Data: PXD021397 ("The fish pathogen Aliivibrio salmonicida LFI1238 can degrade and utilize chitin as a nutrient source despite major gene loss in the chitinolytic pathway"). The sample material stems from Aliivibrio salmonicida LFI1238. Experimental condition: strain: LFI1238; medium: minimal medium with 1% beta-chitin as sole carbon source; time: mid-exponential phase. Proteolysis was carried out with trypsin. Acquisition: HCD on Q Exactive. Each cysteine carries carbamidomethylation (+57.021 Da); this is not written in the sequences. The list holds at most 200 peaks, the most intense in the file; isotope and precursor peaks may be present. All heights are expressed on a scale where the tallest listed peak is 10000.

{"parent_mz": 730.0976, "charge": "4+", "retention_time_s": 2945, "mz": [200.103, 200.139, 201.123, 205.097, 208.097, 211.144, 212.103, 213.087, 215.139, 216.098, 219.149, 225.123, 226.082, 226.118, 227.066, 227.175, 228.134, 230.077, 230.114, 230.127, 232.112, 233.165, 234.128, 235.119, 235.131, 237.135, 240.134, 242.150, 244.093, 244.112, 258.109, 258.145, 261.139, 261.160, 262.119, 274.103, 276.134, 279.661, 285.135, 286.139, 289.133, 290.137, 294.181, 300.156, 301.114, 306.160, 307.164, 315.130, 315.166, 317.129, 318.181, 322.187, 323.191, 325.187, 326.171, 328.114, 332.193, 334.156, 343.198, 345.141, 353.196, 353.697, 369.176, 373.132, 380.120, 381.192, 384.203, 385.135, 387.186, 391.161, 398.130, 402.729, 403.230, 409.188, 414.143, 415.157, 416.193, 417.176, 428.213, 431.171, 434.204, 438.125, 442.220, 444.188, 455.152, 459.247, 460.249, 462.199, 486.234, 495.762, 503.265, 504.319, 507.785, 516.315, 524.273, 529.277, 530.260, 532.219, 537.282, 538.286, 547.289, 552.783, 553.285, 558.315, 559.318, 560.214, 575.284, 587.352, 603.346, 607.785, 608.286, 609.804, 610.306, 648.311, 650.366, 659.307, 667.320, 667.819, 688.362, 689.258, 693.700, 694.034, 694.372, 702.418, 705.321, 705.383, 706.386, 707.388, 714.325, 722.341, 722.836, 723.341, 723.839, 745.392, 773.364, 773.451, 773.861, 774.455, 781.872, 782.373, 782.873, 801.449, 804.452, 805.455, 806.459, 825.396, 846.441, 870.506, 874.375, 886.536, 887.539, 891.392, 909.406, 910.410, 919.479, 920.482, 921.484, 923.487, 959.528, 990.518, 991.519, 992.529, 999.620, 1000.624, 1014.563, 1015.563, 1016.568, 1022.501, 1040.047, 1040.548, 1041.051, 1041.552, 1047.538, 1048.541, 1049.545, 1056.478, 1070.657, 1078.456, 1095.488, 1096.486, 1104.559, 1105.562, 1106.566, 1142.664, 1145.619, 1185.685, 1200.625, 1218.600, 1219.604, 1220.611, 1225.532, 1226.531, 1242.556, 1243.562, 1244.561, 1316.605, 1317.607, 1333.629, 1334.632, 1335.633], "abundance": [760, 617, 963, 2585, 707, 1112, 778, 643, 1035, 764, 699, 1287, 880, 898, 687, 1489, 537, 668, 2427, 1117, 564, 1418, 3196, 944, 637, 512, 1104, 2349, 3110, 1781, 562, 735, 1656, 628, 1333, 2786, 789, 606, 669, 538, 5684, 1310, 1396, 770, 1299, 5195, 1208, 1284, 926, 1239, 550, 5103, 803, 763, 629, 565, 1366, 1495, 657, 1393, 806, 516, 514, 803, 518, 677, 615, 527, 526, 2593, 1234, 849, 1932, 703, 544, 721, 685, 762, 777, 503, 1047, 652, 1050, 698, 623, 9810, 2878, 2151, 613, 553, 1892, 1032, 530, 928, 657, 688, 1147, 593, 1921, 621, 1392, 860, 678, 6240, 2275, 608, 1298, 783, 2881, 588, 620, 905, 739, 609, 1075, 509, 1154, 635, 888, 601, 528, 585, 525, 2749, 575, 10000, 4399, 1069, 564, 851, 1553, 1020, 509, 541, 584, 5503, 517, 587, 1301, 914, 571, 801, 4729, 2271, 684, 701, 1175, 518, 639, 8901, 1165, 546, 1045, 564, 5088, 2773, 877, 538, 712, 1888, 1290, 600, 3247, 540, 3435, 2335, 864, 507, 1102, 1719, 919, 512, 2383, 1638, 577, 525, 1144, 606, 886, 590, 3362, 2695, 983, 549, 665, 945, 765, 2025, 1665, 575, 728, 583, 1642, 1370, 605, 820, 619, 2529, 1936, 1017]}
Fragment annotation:
| m/z | ion |
|---|---|
| 322.187 | y2 |
| 459.247 | y3 |
| 230.127 | y3²⁺ |
| 558.315 | y4 |
| 279.661 | y4²⁺ |
| 705.383 | y5 |
| 353.196 | y5²⁺ |
| 804.452 | y6 |
| 402.729 | y6²⁺ |
| 919.479 | y7 |
| 990.518 | y8 |
| 495.762 | y8²⁺ |
| 1047.538 | y9 |
| 524.273 | y9²⁺ |
| 1104.559 | y10 |
| 552.783 | y10²⁺ |
| 1218.600 | y11 |
| 609.804 | y11²⁺ |
| 1333.629 | y12 |
| 667.320 | y12²⁺ |
| 781.872 | y14²⁺ |
| 334.156 | b2 |
| 891.392 | b7 |
| 1095.488 | b9 |
| 1242.556 | b10 |
| 442.220 | y3-NH3 |
| 688.362 | y5-NH3 |
| 1316.605 | y12-NH3 |
| 722.341 | y13-H2O²⁺ |
| 722.836 | y13-NH3²⁺ |
| 773.364 | y14-NH3²⁺ |
| 431.171 | b3-NH3 |
| 560.214 | b4-NH3 |
| 689.258 | b5-NH3 |
| 874.375 | b7-NH3 |
| 1078.456 | b9-NH3 |
| 1225.532 | b10-NH3 |
| 306.160 | a2 |
| 244.093 | int(GAD) |
| 262.119 | int(GFG) |
| 286.139 | int(ADV) |
| 301.114 | int(GGAD) |
| 315.166 | int(EKG) |
| 318.181 | int(GFI) |
| 325.187 | int(ITQ-H2O) |
| 343.198 | int(ITQ) |
| 345.141 | int(TQD) |
| 369.176 | int(EEK-H2O) |
| 384.203 | int(FVH) |
| 387.186 | int(EEK) |
| 391.161 | int(FNE) |
| 409.188 | int(GFGF) |
| 415.157 | int(QDNG) |
| 307.164 | a2 13C |
| 323.191 | y2 13C |
| 353.697 | y5²⁺ 13C |
| 460.249 | y3 13C |
| 553.285 | y10²⁺ 13C |
| 559.318 | y4 13C |
| 610.306 | y11²⁺ 13C |
| 667.819 | y12²⁺ 13C |
| 706.386 | y5 13C |
| 707.388 | y5 13C2 |
| 723.341 | y13-NH3²⁺ 13C |
| 723.839 | y13-NH3²⁺ 13C2 |
| 773.861 | y14-NH3²⁺ 13C |
| 782.373 | y14²⁺ 13C |
| 782.873 | y14²⁺ 13C2 |
| 805.455 | y6 13C |
| 806.459 | y6 13C2 |
| 920.482 | y7 13C |
| 921.484 | y7 13C2 |
| 991.519 | y8 13C |
| 992.529 | y8 13C2 |
| 1048.541 | y9 13C |
| 1049.545 | y9 13C2 |
| 1096.486 | b9 13C |
| 1105.562 | y10 13C |
| 1106.566 | y10 13C2 |
| 1219.604 | y11 13C |
| 1220.611 | y11 13C2 |
| 1226.531 | b10-NH3 13C |
| 1243.562 | b10 13C |
| 1244.561 | b10 13C2 |
| 1317.607 | y12-NH3 13C |
| 1334.632 | y12 13C |
| 1335.633 | y12 13C2 |
Suggested sequence: WFNEEKGFGFITQDNGGADVFVHFR (99%)
Mods: none
Monoisotopic mass: 2916.3620 Da
Error: -0.2 ppm
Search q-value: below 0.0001
Order not shown by the fragments: W1-F2, N3-G7, F8-G9, T12-Q13, F24-R25
Looks chimeric with: LHALGM(ox)DAYQLITELPQMK [z=3] - y4 503.265, y6 745.392, b8 825.396, y7 846.441, y8 959.528